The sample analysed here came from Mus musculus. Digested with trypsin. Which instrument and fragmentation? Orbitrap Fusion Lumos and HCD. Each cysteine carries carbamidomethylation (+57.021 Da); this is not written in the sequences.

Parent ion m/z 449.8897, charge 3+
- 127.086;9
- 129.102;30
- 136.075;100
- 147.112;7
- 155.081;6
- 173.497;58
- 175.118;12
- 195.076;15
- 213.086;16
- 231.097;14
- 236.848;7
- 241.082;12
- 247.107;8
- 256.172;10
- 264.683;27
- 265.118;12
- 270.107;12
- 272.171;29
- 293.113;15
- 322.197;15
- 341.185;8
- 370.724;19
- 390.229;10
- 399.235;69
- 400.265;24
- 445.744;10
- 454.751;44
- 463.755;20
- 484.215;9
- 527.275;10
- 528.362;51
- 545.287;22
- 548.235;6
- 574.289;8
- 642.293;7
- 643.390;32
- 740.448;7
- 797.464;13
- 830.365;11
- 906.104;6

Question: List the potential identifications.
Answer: EEYEGPN[Deamidated]KKPR
Probability correct: 99%

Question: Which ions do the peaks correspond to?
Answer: 127.086 [internal-GP-CO]; 136.075 [imm. Y]; 155.081 [internal-GP]; 175.118 [y1+]; 213.086 [internal-PN[Deamidated]]; 231.097 [a2+]; 241.082 [b2-H2O+]; 256.172 [y4-NH3++]; 264.683 [y4++]; 265.118 [internal-EY-CO]; 270.107 [internal-GPN[Deamidated]]; 272.171 [y2+]; 293.113 [internal-EY]; 322.197 [y5++]; 370.724 [y6++]; 399.235 [y7++]; 400.265 [y3+]; 454.751 [y8-H2O++]; 463.755 [y8++]; 528.362 [y4+]; 545.287 [y9++]; 643.390 [y5+]; 797.464 [y7+]

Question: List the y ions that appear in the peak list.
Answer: y1, y2, y3, y4, y5, y6, y7, y8 and y9.

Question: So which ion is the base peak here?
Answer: m/z 136.075 is assigned as imm. Y, that is, the immonium ion of tyrosine.

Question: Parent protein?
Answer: Splicing factor, proline- and glutamine-rich (Sfpq, Q8VIJ6), residues 688 to 698.